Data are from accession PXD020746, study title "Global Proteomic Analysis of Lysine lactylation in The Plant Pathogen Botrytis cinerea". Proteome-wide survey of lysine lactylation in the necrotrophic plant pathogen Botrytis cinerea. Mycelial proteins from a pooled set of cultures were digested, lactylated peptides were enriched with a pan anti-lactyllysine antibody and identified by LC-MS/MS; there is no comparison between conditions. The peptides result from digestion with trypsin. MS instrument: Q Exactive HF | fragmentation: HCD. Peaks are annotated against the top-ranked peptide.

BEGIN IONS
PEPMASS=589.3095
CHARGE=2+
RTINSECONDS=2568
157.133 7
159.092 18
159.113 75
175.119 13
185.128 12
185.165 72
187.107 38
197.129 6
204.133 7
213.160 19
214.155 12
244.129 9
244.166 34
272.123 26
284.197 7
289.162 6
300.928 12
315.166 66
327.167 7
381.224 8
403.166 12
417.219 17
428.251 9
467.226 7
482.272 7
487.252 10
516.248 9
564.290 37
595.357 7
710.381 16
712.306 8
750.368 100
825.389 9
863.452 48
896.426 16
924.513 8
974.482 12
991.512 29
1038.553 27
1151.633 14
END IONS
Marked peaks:
W immonium: 159.092
a2: 159.113
y1: 175.119
b2: 187.107
y2: 289.162
b3: 315.166
y3: 417.219
b4: 428.251
y4: 564.290
y5: 750.368
y6: 863.452
y7-NH3: 974.482
y7: 991.512
Proposed peptide: SVQIWFQNR (secure)
Modifications: none; Theoretical neutral mass: 1176.6040 Da; Precursor error: +0.4 ppm; Matched intensity: 55%